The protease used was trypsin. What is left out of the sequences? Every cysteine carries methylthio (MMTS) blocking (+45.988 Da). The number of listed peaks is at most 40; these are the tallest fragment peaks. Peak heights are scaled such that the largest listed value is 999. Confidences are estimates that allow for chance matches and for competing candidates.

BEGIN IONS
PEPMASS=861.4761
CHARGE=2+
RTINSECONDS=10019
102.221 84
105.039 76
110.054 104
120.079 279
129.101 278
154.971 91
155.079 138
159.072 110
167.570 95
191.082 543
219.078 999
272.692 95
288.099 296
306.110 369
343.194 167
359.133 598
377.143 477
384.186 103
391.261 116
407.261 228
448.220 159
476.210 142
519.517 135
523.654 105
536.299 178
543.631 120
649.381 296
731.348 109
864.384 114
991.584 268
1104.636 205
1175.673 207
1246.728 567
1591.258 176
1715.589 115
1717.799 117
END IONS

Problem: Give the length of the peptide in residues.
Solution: Its length is 16 residues.

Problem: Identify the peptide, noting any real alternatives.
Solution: M(ox)ASAVAAIQTLLEFLK
Confidence: 99%

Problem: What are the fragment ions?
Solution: 407.26 = y3, 536.30 = y4, 649.38 = y5, 991.58 = y8, 1104.64 = y9, 1175.67 = y10, 1246.73 = y11, 219.08 = b2, 306.11 = b3, 377.14 = b4, 476.21 = b5, 129.10 = y1-18, 155.08 = b2-64, 288.10 = b3-18, 359.13 = b4-18, 191.08 = a2, 448.22 = a5, 343.19 = int(IQT), 120.08 = imm. F